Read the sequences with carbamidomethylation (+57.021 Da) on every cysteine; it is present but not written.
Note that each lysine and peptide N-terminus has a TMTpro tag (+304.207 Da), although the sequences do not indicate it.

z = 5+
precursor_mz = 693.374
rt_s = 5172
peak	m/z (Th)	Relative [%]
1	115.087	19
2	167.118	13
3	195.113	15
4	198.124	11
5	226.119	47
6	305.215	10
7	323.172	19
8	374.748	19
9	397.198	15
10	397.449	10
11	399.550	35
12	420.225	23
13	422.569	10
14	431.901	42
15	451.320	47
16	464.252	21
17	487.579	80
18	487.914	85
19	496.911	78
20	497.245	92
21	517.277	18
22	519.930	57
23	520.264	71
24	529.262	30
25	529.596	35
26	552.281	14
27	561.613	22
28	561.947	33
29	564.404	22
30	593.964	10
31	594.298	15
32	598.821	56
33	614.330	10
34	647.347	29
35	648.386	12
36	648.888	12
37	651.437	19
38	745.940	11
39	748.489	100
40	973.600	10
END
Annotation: 451.320 is y1 +K, 564.404 is y2 +L, 651.437 is y3 +S, 748.489 is y4 +P, 374.748 is y4^2, 973.600 is y6 +PQ, 648.386 is y9^2 +PPQ, 496.911 is b10^3, 529.262 is b11^3 +P, 561.613 is b12^3 +P, 593.964 is b13^3 +P, 598.821 is b8-98^2, 647.347 is b9-98^2, 323.172 is PPQ internal, 420.225 is PPPQ internal, 517.277 is PPPPQ internal, 614.330 is PPPPPQ internal, 305.215 is cleaved tag, 497.245 is b10^3 13C, 529.596 is b11^3 13C, 561.947 is b12^3 13C, 594.298 is b13^3 13C, 648.888 is y9^2 13C
ID: VISHDRDS[+79.9663]PPPPPPPPPPPQPQPSLK, 0.60; else VIS[+79.9663]HDRDSPPPPPPPPPPPQPQPSLK, 0.30
From protein: Protein virilizer homolog (VIRMA, Q69YN4)
Protein's organism: Homo sapiens
Neutral mass: 3461.834 Da

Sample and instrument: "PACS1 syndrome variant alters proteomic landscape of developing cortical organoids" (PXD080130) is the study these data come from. The sample derives from Homo sapiens. Conditions of this sample: material: cortical organoids. Protein digestion was performed with trypsin. MS instrument: Orbitrap Fusion Lumos | fragmentation: HCD.